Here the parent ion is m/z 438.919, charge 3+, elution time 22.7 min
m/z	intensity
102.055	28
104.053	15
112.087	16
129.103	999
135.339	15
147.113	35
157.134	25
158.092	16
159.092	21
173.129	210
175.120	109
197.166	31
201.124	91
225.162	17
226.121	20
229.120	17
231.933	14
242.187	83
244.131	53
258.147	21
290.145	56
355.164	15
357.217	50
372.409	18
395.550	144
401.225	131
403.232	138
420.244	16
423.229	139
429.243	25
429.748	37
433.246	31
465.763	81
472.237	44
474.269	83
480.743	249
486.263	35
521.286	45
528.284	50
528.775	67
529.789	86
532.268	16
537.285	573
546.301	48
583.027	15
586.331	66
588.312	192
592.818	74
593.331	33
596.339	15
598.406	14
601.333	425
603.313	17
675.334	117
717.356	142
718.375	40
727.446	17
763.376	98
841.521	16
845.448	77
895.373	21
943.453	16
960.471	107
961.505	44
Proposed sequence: LKLDKENAIDR 50% or LKLDKENALDR 50%
The I/L forms fit the peaks equally well.
Fragment matches under the best match: y1 = 175.120, y2 = 290.145, y3 = 403.232, y4 = 474.269, y5 = 588.312, y6 = 717.356, y7 = 845.448, y7++ = 423.229, y8 = 960.471, y8++ = 480.743, y9++ = 537.285, y10++ = 601.333, y10+++ = 401.225, b2 = 242.187, y1-NH3 = 158.092, y8-NH3 = 943.453, y9-H2O++ = 528.284, y9-NH3++ = 528.775, y10-NH3++ = 592.818, b2-NH3 = 225.162, precursor-NH3+++ = 433.246, LD-CO internal = 201.124, LD internal = 229.120, DK internal = 244.131, KE internal = 258.147, KLD internal = 357.217, Imm-E = 102.055, Imm-R-NH3 = 112.087

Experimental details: The sample is from Homo sapiens. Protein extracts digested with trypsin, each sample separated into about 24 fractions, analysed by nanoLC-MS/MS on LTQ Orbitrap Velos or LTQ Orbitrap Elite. Fragmentation = HCD.